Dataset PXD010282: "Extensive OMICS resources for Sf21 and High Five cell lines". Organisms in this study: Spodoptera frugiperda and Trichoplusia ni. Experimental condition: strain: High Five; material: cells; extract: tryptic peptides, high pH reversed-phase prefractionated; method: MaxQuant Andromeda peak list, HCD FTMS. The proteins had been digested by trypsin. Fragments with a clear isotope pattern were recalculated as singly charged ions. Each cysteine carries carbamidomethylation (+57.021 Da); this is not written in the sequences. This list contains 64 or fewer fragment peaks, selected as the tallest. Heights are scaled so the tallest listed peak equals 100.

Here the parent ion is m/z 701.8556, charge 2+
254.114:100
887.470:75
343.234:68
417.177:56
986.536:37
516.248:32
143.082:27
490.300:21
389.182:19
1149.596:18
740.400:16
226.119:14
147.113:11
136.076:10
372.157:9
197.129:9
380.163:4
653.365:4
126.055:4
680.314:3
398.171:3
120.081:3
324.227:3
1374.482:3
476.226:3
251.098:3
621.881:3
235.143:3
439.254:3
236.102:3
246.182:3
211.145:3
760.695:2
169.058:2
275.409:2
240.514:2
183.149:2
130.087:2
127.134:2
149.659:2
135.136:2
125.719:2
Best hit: (fo)-PQYVFSYFPVK - 90%
Molecular formula: C71H95N13O17
Intensity explained: 86%
Cleavages seen: 10 of 10
Protein match: glutathione transferase (LOC113497263, A0A7E5VWQ0)
Organism: Trichoplusia ni
Observed mass: 1401.697 Da
Labelled peaks: imm. F 120.081; b1 126.055; y1-17 130.087; imm. Y 136.076; y1 147.113; PV internal 197.129; a2 226.119; b2-18 236.102; y2 246.182; b2 254.114; y3 343.234; FSY-18 internal 380.163; a3 389.182; FSY internal 398.171; b3 417.177; y4 490.300; b4 516.248; y5 653.365; y6 740.400; y7 887.470; y8 986.536; y9 1149.596